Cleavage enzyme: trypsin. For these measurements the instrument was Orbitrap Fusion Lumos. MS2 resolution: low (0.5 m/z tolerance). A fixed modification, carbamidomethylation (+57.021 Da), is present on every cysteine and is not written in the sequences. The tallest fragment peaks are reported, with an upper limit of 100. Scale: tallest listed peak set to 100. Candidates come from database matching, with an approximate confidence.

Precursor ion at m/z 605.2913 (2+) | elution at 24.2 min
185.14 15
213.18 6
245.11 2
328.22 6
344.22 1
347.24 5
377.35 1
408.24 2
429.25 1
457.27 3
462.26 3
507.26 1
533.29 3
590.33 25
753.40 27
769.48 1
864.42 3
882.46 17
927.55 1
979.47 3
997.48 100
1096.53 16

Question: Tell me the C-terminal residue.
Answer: It is arginine (R).

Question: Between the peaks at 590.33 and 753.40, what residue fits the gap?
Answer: Subtraction gives 163.07, which matches the residue mass of tyrosine (Y) (163.06).

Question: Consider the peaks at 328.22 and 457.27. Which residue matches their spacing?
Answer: They sit 129.05 apart, and that matches glutamate (E) (residue mass 129.04).

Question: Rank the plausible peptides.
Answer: IVDEYGADTAR
Match confidence: 99%

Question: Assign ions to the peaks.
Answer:
y3: 347.24
y4: 462.26
y5: 533.29
y6: 590.33
y7: 753.40
y8: 882.46
y9: 997.48
y10: 1096.53
b2: 213.18
b3: 328.22
b4: 457.27
y8-H2O: 864.42
y9-H2O: 979.47
a2: 185.14
a4: 429.25

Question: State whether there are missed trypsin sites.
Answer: There are none.

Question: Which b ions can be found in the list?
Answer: b2, b3 and b4.